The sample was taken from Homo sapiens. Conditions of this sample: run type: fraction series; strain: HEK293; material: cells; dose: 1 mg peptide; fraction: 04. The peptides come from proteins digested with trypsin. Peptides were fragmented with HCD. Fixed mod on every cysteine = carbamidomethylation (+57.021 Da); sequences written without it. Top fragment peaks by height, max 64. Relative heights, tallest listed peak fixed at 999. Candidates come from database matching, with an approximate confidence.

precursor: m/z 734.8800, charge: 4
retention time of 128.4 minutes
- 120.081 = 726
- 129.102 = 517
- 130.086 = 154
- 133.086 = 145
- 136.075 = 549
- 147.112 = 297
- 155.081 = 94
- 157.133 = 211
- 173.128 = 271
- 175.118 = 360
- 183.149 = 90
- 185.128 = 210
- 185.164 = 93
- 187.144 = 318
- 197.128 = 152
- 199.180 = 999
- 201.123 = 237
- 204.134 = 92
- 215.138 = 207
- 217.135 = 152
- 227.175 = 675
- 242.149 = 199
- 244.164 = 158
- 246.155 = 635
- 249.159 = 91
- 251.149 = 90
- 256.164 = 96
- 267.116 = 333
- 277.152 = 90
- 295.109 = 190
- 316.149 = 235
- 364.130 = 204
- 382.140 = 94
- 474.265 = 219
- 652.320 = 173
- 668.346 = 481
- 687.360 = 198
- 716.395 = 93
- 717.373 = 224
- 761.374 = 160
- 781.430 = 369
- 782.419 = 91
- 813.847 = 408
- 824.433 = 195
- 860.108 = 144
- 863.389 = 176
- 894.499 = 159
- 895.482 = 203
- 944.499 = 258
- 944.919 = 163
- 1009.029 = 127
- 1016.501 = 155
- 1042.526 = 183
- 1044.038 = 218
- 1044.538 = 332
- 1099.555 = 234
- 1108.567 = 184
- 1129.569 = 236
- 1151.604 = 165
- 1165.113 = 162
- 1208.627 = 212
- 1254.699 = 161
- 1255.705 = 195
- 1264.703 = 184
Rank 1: IIMYSIQAQ[Deamidated]YSHHVIQEILGHLDAR
Confidence: 0.55
Next best: IIMYSIQ[Deamidated]AQYSHHVIQEILGHLDAR (0.45)
The site of the modification is ambiguous.
Protein match: Protein EFR3 homolog A (EFR3A, Q14156) | Location: 279-303 | Precursor neutral mass: 2935.491 Da
Labelled peaks for the leading candidate: a2 = 199.180, b2 = 227.175, y2 = 246.155, immonium Y = 136.075, y6 = 668.346, y7 = 781.430, y1 = 175.118, internal MY-CO = 267.116, y18^2 = 1044.538, internal SI-CO = 173.128, y16^2 = 944.499, internal SI = 201.123, y19-H2O^2 = 1099.555, y4 = 474.265, y21^2 = 1208.627, internal MYS-H2O = 364.130, internal IQ = 242.149, internal MY = 295.109, y19^2 = 1108.567, y11 = 1264.703, y10 = 1151.604, y20^2 = 1165.113, y8 = 894.499, y17^2 = 1009.029, internal MYS = 382.140, internal HL = 251.149